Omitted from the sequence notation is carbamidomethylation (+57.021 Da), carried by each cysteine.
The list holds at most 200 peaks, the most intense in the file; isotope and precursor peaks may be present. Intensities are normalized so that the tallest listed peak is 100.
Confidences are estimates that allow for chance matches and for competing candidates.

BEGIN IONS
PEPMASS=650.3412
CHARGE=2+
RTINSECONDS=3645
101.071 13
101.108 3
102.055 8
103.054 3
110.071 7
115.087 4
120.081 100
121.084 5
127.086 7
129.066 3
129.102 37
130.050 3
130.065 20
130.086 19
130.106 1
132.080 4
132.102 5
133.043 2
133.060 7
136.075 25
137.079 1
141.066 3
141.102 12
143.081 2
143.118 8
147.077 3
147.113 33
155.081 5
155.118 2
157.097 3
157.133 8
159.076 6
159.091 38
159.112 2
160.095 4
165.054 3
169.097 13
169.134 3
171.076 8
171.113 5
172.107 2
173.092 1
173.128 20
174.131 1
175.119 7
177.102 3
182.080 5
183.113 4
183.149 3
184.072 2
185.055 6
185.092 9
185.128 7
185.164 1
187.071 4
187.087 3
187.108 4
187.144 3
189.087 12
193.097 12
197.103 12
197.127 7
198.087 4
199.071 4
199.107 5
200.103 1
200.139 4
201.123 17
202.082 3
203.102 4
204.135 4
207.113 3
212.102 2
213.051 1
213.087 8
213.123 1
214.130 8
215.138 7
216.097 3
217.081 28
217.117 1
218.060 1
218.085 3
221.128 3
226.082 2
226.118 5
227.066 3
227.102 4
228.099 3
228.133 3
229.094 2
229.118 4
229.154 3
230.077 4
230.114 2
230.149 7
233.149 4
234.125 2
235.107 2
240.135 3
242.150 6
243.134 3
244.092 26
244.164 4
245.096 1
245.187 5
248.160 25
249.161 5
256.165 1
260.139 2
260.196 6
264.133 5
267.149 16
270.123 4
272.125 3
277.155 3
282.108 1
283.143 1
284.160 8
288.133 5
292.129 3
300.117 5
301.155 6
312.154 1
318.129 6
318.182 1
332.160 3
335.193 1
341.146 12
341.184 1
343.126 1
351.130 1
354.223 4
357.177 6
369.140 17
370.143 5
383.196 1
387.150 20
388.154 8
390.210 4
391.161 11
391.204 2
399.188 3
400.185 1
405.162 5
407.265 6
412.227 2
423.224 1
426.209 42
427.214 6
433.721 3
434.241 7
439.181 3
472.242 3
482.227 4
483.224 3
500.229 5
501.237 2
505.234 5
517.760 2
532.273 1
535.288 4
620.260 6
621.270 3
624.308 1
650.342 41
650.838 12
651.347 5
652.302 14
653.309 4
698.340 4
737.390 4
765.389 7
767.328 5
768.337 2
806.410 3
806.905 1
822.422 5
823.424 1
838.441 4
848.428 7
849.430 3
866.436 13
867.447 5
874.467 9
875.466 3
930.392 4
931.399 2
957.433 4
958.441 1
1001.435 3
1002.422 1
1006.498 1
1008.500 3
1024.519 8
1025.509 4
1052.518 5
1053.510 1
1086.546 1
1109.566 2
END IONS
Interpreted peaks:
- K immonium, 101.108
- E immonium, 102.055
- y1-18, 129.102
- y1-17, 130.086
- y1, 147.113
- W immonium, 159.091
- W immonium 13C, 160.095
- b2-17, 197.103
- b2, 214.130
- y2-18, 230.149
- y2, 248.160
- y2 13C, 249.161
- b7^2, 383.196
- b4, 426.209
- b4 13C, 427.214
- b8^2, 433.721
- y3, 434.241
- int PDPE, 439.181
- b9-18^2, 517.760
- y4, 535.288
- a6, 624.308
- p^2, 650.342
- p^2 13C, 650.838
- b6, 652.302
- int PDPEIT, 653.309
- a7, 737.390
- b7, 765.389
- a8, 838.441
- b8-18, 848.428
- b8-18 13C, 849.430
- b8, 866.436
- b8 13C, 867.447
- y7, 874.467
- y7 13C, 875.466
- a9, 1024.519
- b9, 1052.518
- y9, 1086.546
Candidate peptides: {"GRPDPEITWTK": "99%"}
Modifications: none
Molecular formula: C58H90N16O18
Error: +4.6 ppm
Explained intensity: 31%
Protein match: Titin isoform X1 (ttn.1, A0AC58GHJ4)
Taxon: Danio rerio
Measured neutral mass: 1298.668 Da
Residues the ladder does not order: G1-R2, P3-D4, P5-E6

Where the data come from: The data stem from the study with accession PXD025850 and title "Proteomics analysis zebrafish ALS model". Sampled organism(s): Danio rerio. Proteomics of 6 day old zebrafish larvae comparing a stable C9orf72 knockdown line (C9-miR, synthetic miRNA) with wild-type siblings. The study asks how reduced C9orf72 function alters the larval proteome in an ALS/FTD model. Experimental condition: material: whole larvae; time: 6 days post fertilization. Protein digestion was performed with trypsin. The measurements were made on Q Exactive.